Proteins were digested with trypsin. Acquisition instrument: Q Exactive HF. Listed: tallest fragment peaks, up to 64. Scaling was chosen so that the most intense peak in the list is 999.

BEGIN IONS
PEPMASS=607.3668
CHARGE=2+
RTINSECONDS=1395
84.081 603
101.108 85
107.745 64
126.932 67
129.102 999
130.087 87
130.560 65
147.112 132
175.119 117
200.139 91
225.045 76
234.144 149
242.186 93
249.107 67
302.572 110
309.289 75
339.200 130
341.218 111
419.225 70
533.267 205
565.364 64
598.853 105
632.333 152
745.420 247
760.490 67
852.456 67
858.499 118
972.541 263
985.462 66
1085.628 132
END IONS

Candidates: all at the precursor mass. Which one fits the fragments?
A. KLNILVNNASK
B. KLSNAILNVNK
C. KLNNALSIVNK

It is A, KLNILVNNASK.

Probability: 99%
Peak assignments: imm. K-NH3 84.081; a1 101.108; y1-H2O 129.102; y1-NH3 130.087; y1 147.112; y2 234.144; b2 242.186; b3-NH3 339.200; int LNI 341.218; y4 419.225; y5 533.267; b5-NH3 565.364; p-NH3++ 598.853; y6 632.333; y7 745.420; y8 858.499; y9 972.541; y10 1085.628